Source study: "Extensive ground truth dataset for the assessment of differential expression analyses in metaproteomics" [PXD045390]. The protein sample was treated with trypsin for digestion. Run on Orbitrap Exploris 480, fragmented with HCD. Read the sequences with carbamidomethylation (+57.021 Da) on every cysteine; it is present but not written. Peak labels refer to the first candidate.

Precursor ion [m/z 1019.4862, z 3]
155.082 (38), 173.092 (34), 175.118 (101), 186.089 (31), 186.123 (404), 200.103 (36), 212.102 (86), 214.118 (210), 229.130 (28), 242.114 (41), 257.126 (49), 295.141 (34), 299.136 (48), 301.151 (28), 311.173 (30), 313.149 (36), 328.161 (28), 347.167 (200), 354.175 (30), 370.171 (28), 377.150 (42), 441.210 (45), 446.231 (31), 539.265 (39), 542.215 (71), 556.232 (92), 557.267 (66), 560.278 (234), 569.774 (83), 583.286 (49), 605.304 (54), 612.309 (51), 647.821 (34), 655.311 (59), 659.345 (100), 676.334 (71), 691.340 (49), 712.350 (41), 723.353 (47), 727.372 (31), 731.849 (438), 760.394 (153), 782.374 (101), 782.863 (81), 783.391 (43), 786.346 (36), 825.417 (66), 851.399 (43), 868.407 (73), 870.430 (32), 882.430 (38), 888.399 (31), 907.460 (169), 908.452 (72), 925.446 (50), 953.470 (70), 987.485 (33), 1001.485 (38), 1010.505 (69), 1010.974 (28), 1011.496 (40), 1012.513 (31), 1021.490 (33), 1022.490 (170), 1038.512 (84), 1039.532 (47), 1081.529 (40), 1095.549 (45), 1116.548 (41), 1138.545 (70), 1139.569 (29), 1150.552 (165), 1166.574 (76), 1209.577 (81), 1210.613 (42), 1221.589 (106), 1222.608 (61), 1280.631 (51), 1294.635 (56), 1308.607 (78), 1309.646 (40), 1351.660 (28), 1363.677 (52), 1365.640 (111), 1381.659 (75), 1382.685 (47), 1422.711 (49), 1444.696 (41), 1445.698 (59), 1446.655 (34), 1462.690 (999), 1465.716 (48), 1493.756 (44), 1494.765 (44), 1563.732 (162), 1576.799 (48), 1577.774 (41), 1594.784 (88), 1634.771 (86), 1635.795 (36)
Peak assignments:
155.082: int PG
173.092: int AT
175.118: y1
186.089: int GAG
186.123: a2
200.103: int AQ
212.102: int PN
214.118: b2
242.114: int PGS
257.126: int GAGA
299.136: int PNS
301.151: int GAAT
311.173: b3
313.149: int PGSA
347.167: y3
370.171: int PNSA
441.210: int PGSAQ
446.231: y4
556.232: int PGSAQD
560.278: y5
583.286: b6
659.345: y6
731.849: y14²⁺
760.394: y7
782.374: y15²⁺
851.399: b9-NH3
868.407: b9
907.460: y8
925.446: b10
1021.490: b11-NH3
1022.490: y9
1038.512: b11
1095.549: b12
1150.552: y10
1166.574: b13
1221.589: y11
1294.635: b15
1308.607: y12
1351.660: b16
1365.640: y13
1422.711: b17
1444.696: y14-H2O
1445.698: y14-H2O isotope
1462.690: y14
1493.756: b18
1494.765: b18 isotope
1563.732: y15
1577.774: b19-NH3
1594.784: b19
1634.771: y16
Proposed sequence: NVPNSAGDLGLGAGAGAATPGSAQDFTVNVGDR [strong]
Molecular formula: C127H202N40O48
Theoretical neutral mass: 3055.4595 Da
Mass error: -7.4 ppm
Explained intensity: 70%
Observed mass: 3055.437 Da